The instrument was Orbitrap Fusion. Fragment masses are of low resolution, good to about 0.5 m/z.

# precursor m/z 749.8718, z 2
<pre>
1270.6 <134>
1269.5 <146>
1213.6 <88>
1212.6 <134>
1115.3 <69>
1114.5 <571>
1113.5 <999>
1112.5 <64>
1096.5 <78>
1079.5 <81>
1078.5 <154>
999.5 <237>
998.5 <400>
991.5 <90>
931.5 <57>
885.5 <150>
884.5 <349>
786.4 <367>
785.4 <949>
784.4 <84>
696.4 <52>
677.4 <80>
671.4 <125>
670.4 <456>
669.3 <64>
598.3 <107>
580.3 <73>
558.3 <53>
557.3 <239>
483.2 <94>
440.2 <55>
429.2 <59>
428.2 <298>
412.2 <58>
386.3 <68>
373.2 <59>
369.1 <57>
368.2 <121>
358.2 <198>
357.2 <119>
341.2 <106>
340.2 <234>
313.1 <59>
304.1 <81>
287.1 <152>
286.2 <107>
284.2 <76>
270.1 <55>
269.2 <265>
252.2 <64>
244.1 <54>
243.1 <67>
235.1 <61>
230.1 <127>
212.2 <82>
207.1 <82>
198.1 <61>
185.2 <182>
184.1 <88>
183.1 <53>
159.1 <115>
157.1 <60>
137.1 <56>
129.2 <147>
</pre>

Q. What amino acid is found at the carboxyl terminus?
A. R, that is, arginine.

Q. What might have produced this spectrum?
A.
  AGTGVDNVDLEAATR[+10.0083] 99%

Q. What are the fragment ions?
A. b2 (129.2) | y1 (185.2) | b3-H2O (212.2) | b3 (230.1) | b4-H2O or y2-NH3 (269.2) | y2 (286.2) | b4 (287.1) | y3-NH3 (340.2) | y3 (357.2) | a5 (358.2) | b5-H2O (368.2) | b5 (386.3) | y4 (428.2) | y4 M+1 (429.2) | b6-H2O (483.2) | y5 (557.3) | y5 M+1 (558.3) | b7-NH3 (598.3) | y6 (670.4) | y6 M+1 (671.4) | b8-H2O (696.4) | y7 (785.4) | y7 M+1 (786.4) | y8 (884.5) | y8 M+1 (885.5) | y9 (998.5) | y9 M+1 (999.5) | y10-NH3 (1096.5) | y10 (1113.5) | y10 M+1 (1114.5) | y11 (1212.6) | y12 (1269.5) | y12 M+1 (1270.6)

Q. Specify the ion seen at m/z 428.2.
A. m/z: 428.2 | Ion: y4 | Description: the last 4 residues (AATR), charge 1+

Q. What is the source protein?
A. D-3-phosphoglycerate dehydrogenase (PHGDH, O43175), residues 76 to 90.